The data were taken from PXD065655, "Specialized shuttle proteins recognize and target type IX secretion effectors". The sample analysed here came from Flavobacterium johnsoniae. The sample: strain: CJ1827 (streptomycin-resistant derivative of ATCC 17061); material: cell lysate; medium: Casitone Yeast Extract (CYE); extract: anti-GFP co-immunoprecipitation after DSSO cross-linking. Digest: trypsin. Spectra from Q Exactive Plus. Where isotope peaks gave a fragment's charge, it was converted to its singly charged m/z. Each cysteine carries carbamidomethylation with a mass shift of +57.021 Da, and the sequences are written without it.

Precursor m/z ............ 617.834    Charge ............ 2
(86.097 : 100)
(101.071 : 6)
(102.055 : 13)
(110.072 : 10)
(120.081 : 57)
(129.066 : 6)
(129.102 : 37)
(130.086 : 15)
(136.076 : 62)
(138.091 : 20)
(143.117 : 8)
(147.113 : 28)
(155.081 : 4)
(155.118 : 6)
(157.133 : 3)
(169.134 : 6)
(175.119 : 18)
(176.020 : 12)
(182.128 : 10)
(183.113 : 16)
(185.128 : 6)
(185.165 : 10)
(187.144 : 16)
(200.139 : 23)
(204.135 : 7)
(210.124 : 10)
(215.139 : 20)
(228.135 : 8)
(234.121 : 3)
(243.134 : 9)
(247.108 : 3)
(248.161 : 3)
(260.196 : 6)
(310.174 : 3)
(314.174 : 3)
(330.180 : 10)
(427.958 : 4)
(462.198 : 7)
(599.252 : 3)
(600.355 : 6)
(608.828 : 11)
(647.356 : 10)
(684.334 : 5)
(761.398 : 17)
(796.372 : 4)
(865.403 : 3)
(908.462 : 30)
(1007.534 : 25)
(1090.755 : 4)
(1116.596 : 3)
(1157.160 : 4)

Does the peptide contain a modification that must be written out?
None to report.

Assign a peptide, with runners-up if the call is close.
QVVFNNCIIK
Assignment confidence: very high, 99%

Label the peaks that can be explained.
imm. L/I at 86.097 | imm. F at 120.081 | y1-H2O+ at 129.102 | y7+ at 908.462 | y1+ at 147.113 | y8+ at 1007.534 | a2+ at 200.139 | y6+ at 761.398 | y1-NH3+ at 130.086 | precursor-H2O++ at 608.828 | y5+ at 647.356 | b2-H2O+ at 210.124 | b2+ at 228.135 | y2+ at 260.196 | a1+ at 101.071 | b3-NH3+ at 310.174

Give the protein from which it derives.
Polygalacturonase-like protein Glycoside hydrolase family 28 (Fjoh_3114, A5FF89), residues 273 to 282.

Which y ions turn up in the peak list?
y1, y2, y5, y6, y7 and y8.

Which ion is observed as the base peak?
m/z 86.097 is assigned as imm. L/I, that is, the immonium ion of leucine or isoleucine.

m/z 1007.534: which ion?
That's y8+ at m/z 1007.534, in other words the last 8 residues (VFNNCIIK), charge 1+.